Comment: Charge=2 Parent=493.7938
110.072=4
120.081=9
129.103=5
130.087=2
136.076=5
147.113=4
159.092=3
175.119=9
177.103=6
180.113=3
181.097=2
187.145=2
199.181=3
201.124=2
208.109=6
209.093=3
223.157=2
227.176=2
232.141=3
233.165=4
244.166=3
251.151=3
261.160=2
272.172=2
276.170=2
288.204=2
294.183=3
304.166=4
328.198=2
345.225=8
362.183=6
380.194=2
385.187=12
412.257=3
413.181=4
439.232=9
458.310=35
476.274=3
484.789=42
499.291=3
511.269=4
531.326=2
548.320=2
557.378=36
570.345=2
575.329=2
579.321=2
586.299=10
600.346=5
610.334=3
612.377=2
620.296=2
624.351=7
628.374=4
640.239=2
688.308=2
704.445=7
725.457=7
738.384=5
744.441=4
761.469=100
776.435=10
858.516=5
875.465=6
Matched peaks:
175.119 → y1 +R
232.141 → y2 +G
345.225 → y3 +L
458.310 → y4 +L
557.378 → y5 +V
704.445 → y6 +F
761.469 → y7 +G
858.516 → y8 +P
328.198 → y3-NH3
744.441 → y7-NH3
208.109 → b2-H2O
209.093 → b2-NH3
413.181 → b4-NH3
511.269 → b5-H2O
624.351 → b6-H2O
484.789 → parent-H2O++
199.181 → int. LL-CO
227.176 → int. LL
304.166 → int. GFV
120.081 → imm. F
Putative peptide: QPGFVLLGR (very high)
Chemical formula: C46H75N13O11
Theoretical neutral mass: 985.5709 Da
Share of listed intensity explained: 64%
Taxon: Toxoplasma gondii
Observed mass: 985.573 Da
Specificity: one end was not made by the enzyme
Stretches of unproven order: none

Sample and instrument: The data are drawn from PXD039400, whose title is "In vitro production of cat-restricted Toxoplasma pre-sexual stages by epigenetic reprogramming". Species listed for the study: Homo sapiens and Toxoplasma gondii RH. Experimental condition: strain: RH AP2XII-1 mAID / AP2XI-2 mAID; material: infected human foreskin fibroblast cells; genotype: AP2XII-1 and AP2XI-2 conditional double knockdown (auxin-inducible degron); treatment: indole-3-acetic acid (AP2 depletion); time: 48 h; medium: DMEM with 10% fetal bovine serum. The proteins were cleaved with trypsin. MS used: Q Exactive HF.